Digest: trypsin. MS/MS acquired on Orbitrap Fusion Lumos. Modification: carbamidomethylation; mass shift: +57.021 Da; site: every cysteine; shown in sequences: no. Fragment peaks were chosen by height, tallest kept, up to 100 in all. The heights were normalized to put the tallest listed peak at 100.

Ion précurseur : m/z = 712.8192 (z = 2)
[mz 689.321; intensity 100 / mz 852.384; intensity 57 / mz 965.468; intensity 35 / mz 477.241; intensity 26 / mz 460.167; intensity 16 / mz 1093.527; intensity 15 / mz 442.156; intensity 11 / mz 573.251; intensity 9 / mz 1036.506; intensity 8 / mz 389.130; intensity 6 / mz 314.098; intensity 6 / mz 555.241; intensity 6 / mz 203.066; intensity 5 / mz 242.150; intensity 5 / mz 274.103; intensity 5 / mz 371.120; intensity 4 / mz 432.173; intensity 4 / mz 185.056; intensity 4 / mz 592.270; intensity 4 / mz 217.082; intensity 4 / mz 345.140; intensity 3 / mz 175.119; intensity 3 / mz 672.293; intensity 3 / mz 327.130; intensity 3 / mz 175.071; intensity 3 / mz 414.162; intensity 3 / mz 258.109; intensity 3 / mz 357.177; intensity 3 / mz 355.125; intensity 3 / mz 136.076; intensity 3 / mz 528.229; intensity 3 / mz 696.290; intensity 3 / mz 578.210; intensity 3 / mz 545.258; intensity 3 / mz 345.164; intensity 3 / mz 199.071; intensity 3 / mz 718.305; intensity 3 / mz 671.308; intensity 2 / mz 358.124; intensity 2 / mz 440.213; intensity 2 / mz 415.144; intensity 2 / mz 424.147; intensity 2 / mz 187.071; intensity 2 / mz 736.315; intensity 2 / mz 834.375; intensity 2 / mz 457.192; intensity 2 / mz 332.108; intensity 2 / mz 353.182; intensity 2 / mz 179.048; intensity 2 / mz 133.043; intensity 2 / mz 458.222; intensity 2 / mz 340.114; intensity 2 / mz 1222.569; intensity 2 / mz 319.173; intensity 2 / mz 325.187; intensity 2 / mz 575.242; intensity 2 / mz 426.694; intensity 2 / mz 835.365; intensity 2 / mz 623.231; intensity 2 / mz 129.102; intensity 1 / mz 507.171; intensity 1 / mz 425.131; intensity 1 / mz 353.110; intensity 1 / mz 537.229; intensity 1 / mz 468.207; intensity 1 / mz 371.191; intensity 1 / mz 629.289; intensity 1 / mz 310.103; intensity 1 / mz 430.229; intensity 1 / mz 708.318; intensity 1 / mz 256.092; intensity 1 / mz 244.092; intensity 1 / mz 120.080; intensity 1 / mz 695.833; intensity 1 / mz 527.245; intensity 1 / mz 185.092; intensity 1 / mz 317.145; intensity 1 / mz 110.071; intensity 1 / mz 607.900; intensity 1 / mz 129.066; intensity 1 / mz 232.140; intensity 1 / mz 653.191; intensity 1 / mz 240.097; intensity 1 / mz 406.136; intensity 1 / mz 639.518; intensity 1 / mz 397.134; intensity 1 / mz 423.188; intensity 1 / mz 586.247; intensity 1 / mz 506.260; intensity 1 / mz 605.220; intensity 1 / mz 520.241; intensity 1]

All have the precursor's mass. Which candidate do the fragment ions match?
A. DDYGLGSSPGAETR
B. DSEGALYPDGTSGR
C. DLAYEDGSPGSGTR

DSEGALYPDGTSGR, labeled B. Matched ions (b and y): 1 for A, 19 for B and 3 for C.

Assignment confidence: 99%
Identified fragments:
- 175.119: y1
- 232.140: y2
- 319.173: y3
- 477.241: y5
- 592.270: y6
- 689.321: y7
- 345.164: y7^2
- 852.384: y8
- 426.694: y8^2
- 965.468: y9
- 1036.506: y10
- 1093.527: y11
- 1222.569: y12
- 203.066: b2
- 332.108: b3
- 389.130: b4
- 460.167: b5
- 573.251: b6
- 736.315: b7
- 575.242: y6-NH3
- 671.308: y7-H2O
- 672.293: y7-NH3
- 834.375: y8-H2O
- 835.365: y8-NH3
- 185.056: b2-H2O
- 314.098: b3-H2O
- 371.120: b4-H2O
- 442.156: b5-H2O
- 555.241: b6-H2O
- 718.305: b7-H2O
- 175.071: a2
- 432.173: a5
- 545.258: a6
- 708.318: a7
- 129.066: int. GA
- 187.071: int. EG
- 199.071: int. SE-H2O
- 217.082: int. SE
- 240.097: int. EGA-H2O
- 242.150: int. GAL
- 256.092: int. SEG-H2O
- 258.109: int. EGA
- 274.103: int. SEG
- 345.140: int. SEGA
- 371.191: int. EGAL
- 136.076: imm Y